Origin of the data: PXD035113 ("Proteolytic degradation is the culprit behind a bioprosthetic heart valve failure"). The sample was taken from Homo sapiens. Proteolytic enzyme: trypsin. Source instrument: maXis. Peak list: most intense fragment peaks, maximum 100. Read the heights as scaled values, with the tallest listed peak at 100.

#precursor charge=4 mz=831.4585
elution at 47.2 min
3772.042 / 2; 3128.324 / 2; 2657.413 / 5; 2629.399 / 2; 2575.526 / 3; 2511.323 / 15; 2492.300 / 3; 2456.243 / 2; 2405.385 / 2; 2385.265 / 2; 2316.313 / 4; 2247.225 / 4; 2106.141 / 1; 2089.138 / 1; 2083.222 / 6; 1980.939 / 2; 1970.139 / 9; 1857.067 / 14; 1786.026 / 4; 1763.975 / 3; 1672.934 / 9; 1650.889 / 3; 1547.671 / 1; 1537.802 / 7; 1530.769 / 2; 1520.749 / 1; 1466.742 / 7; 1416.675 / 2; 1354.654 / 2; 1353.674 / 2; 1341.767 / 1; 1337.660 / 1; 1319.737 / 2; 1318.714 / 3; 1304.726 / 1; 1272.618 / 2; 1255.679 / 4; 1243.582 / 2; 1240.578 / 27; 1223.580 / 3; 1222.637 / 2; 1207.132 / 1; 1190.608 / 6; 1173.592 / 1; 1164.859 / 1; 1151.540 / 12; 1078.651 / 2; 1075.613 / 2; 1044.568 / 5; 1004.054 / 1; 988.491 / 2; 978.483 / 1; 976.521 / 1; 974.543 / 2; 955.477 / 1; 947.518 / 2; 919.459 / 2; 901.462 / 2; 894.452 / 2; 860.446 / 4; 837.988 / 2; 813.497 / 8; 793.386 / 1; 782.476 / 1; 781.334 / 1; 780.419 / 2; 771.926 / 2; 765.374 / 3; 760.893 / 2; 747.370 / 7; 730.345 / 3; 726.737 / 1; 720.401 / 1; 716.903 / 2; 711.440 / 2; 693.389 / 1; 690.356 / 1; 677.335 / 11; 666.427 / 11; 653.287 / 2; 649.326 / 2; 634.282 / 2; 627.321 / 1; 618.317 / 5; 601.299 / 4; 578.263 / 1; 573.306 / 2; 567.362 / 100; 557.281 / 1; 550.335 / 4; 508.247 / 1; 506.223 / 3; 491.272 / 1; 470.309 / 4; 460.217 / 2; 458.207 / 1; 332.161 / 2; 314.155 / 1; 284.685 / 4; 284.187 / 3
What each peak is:
470.309 → y(4)
567.362 → y(5)
284.187 → y(5)(2+)
666.427 → y(6)
813.497 → y(7)
1075.613 → y(9)
1190.608 → y(10)
1318.714 → y(11)
780.419 → y(13)(2+)
1672.934 → y(14)
1786.026 → y(15)
1857.067 → y(16)
1970.139 → y(17)
2083.222 → y(18)
618.317 → b(5)
747.370 → b(6)
919.459 → b(8)
1240.578 → b(11)
1353.674 → b(12)
1466.742 → b(13)
1537.802 → b(14)
1650.889 → b(15)
1763.975 → b(16)
1255.679 → b(22)(2+)
2657.413 → b(23)
550.335 → y(5)-NH3
1173.592 → y(10)-NH3
771.926 → y(13)-NH3(2+)
601.299 → b(5)-NH3
730.345 → b(6)-NH3
988.491 → b(9)-H2O
1151.540 → b(10)-H2O
1223.580 → b(11)-NH3
1520.749 → b(14)-NH3
2492.300 → b(22)-H2O
2629.399 → a(23)
506.223 → int YNVE
First choice: QLYNVEATSYALLALLQLKDFDFVPPVVR, very strong
Molecular formula: C157H244N36O43 | Calculated mass: 3321.8013 Da | Explained intensity: 68% | Backbone bonds with an ion: 16 of 28 | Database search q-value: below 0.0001 | Protein match: Complement C3 (C3, P01024) | Taxon: Homo sapiens | Stretches of unproven order: Q1-V5, A7-T8, S9-A11, Q17-L18, F21-D22, P26-R29